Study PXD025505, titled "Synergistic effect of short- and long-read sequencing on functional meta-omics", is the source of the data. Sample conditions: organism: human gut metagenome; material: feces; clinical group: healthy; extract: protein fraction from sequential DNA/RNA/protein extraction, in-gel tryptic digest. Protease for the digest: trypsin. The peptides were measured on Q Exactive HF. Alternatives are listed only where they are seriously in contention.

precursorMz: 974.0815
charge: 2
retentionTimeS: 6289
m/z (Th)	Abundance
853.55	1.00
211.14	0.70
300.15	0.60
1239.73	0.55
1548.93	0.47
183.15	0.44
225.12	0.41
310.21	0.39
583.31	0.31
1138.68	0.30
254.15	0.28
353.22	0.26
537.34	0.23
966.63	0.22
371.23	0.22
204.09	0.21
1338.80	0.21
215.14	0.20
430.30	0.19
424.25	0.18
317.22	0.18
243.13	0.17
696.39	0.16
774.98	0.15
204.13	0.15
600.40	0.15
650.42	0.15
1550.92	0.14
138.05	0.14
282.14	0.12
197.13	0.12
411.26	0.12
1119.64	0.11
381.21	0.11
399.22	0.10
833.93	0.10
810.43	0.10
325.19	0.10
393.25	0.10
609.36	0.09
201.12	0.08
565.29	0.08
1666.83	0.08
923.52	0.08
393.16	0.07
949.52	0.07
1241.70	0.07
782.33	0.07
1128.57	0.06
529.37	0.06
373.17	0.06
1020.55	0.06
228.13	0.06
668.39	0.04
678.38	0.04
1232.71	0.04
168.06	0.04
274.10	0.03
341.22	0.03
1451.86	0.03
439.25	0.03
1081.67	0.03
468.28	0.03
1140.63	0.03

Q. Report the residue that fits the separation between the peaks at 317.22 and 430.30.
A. Gap: 113.08 | Match: leucine or isoleucine (L/I) | Residue mass: 113.08

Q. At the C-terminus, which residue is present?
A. K (lysine).

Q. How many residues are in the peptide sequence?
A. Number of residues: 20.

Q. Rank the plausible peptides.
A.
- ELGVPLVTGDIPGVAVILGK, 99%

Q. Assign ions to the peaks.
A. 183.15 [PL-CO internal] | 197.13 [VP internal] | 201.12 [VT internal] | 204.13 [y2] | 211.14 [PL internal] | 215.14 [a2] | 225.12 [b2-H2O] | 228.13 [GVA internal] | 243.13 [b2] | 254.15 [GVP internal] | 274.10 [TGD internal] | 282.14 [b3-H2O] | 300.15 [b3] | 310.21 [VPL internal] | 317.22 [y3] | 325.19 [PGVA internal] | 371.23 [a4] | 373.17 [VTGD internal] | 381.21 [b4-H2O] | 399.22 [b4] | 411.26 [PLVT internal] | 424.25 [PGVAV internal] | 430.30 [y4] | 468.28 [PLVTG internal] | 529.37 [y5] | 537.34 [PGVAVI internal] | 583.31 [PLVTGD internal] | 600.40 [y6] | 609.36 [b6] | 774.98 [y16 2+] | 853.55 [y9] | 966.63 [y10] | 1138.68 [y12] | 1239.73 [y13] | 1338.80 [y14] | 1548.93 [y16]

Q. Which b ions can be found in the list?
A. b2, b3, b4 and b6.

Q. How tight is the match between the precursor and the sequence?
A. The calculated m/z comes out at 974.0799, for an error of +1.7 ppm.

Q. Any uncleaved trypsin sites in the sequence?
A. Zero.